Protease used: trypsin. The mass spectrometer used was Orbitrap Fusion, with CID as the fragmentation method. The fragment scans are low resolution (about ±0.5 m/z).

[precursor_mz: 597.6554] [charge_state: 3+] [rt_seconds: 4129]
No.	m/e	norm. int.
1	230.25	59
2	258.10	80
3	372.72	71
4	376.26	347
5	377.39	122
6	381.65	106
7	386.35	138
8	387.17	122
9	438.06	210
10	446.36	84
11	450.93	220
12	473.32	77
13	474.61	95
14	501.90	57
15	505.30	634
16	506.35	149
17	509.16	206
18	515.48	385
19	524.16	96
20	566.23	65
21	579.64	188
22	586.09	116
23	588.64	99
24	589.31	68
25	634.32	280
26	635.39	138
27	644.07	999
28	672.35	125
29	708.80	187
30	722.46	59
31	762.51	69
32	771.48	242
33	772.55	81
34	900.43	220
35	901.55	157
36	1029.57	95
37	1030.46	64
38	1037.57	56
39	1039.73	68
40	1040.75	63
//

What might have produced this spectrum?
#1 (+229.16)-GGTLNVEEQEEK(+229.16) (0.99)

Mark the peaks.
644.07: b10^2+, 505.30: y2, 515.48: b8^2+, 376.26: y1, 634.32: y3, 771.48: b6, 900.43: b7, 450.93: b7^2+, 579.64: b9^2+, 708.80: b11^2+, 901.55: b7 isotope, 506.35: y2 isotope, 386.35: b6^2+, 635.39: y3 isotope, 672.35: b5, 377.39: y1 isotope, 381.65: y4^2+, 1029.57: b8, 446.36: y5^2+, 772.55: b6 isotope, 762.51: y4, 1030.46: b8 isotope, 501.90: y6-18^2+

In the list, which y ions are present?
y1, y2, y3, y4 and y5.

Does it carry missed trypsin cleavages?
Missed sites: 0.